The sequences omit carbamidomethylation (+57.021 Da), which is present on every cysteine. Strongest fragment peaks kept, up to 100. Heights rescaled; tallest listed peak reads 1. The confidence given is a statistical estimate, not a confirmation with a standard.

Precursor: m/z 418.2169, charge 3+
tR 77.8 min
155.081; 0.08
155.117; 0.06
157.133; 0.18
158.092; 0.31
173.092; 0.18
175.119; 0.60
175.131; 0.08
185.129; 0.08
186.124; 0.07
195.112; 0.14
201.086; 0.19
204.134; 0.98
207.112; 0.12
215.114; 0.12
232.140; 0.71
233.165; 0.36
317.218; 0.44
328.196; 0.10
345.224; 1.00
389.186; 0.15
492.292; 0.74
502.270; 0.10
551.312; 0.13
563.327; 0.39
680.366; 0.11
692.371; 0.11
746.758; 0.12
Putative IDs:
1. MKETAEAFLGR	99%
Mods: none
Chemical formula: C54H89N15O17S
Theoretical neutral mass: 1251.6282 Da
Precursor error: +0.6 ppm
Intensity explained: 61%
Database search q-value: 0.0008
Precursor neutral mass: 1251.629 Da
Assignments: 175.119: y1 +R, 232.140: y2 +G, 345.224: y3 +L, 492.292: y4 +F, 563.327: y5 +A, 692.371: y6 +E, 389.186: b3 +MKE, 158.092: y1-NH3, 215.114: y2-NH3, 328.196: y3-NH3, 155.081: int TA-H2O, 173.092: int TA, 201.086: int AE

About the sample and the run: Enzyme used for proteolysis: trypsin. Measured on Orbitrap Fusion.